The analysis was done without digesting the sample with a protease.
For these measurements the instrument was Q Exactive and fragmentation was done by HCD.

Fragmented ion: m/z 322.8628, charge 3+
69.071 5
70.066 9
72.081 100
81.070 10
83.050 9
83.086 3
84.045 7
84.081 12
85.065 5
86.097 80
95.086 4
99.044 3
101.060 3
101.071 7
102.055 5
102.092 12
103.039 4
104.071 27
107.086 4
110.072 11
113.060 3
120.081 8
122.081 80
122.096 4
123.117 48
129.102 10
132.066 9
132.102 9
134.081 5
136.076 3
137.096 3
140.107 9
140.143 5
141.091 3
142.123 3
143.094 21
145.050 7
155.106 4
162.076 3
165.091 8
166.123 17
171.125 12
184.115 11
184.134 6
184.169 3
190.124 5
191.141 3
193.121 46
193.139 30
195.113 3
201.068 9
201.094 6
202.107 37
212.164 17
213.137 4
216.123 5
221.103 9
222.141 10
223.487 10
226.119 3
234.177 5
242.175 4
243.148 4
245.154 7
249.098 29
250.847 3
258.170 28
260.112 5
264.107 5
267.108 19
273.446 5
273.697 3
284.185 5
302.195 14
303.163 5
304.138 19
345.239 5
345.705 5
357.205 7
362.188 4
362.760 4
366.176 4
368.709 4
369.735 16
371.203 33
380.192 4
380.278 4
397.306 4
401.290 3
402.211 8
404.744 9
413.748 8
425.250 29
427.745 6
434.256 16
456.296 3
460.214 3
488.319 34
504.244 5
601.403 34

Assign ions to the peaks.
imm V at 72.08, imm L/I at 86.10, y4 at 488.32, y5 at 601.40, y7-H2O++ at 425.25, y6++ at 369.74, y7++ at 434.26, imm H at 110.07, y1 at 132.10, imm E-H2O at 84.05, imm E at 102.06, internal EHI at 380.19, b3 at 366.18, y3 at 401.29

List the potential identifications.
{"VEHISRIL": "very high, 99%"}

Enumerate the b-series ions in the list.
b3.